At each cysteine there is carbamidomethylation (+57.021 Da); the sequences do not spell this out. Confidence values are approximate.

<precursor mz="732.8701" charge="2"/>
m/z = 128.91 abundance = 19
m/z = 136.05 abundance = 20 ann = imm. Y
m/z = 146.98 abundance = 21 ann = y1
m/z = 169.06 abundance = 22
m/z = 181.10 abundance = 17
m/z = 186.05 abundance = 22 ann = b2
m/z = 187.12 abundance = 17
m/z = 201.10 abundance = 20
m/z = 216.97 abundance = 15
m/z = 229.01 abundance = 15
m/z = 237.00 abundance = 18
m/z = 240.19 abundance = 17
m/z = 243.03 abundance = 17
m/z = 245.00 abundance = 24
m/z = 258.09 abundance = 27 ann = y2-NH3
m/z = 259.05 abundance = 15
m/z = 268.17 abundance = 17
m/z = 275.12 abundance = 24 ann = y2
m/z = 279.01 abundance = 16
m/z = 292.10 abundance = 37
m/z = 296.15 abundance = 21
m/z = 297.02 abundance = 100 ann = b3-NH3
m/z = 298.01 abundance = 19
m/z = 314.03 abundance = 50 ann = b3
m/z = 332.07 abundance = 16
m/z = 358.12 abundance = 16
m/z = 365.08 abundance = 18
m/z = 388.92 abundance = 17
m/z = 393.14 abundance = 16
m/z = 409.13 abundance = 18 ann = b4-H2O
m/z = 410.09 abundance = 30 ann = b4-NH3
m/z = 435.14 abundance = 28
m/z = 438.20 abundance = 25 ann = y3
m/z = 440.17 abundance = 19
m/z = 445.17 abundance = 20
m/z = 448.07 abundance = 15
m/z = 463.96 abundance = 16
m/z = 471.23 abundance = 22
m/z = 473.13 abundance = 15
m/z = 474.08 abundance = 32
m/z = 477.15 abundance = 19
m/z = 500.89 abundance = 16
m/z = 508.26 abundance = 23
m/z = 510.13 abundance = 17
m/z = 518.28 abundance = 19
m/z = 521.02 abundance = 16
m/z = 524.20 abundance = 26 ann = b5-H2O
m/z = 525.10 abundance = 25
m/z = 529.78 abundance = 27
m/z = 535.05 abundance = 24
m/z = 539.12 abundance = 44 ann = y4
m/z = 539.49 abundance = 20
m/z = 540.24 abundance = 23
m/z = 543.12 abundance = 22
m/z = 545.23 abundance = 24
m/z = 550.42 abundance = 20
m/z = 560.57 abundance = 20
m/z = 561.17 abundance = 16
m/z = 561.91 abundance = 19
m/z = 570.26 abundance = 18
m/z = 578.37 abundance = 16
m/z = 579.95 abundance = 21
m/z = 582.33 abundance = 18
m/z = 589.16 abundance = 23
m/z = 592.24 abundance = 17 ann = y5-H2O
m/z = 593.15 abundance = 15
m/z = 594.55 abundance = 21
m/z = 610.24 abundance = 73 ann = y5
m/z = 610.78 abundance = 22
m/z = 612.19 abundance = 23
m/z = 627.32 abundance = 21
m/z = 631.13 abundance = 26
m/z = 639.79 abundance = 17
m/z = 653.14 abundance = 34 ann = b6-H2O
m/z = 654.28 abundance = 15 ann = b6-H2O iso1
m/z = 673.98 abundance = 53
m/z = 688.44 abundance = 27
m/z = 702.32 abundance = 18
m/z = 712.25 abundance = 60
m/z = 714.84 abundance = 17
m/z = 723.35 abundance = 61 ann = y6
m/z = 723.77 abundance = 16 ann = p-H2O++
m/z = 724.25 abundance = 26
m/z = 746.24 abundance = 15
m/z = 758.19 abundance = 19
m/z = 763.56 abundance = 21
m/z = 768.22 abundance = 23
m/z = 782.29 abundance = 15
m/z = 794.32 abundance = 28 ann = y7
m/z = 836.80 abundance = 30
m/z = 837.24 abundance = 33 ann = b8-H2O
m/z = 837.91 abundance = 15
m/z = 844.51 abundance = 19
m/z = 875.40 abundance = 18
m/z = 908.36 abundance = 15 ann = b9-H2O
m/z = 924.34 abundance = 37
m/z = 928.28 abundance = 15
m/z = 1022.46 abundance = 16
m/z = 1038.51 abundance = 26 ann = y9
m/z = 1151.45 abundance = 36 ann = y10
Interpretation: QGQLDEAIATYQK (confidence 0.99)
Modifications: none; Calculated mass: 1463.7256 Da; Share of listed intensity explained: 32%; Backbone bonds with an ion: 10 of 12; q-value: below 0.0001; Source protein: TPR repeat (Tery_0116, Q11A61); Measured neutral mass: 1463.726 Da; Residues whose order the peaks leave open: Q1-G2, D5-E6

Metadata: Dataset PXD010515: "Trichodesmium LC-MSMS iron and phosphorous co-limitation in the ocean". Source species: Trichodesmium erythraeum IMS101. Recorded for this sample: strain: IMS101. The sample was digested using trypsin. The measurements were made on Orbitrap Fusion. Low-resolution MS/MS; allow 0.5 m/z on fragment masses.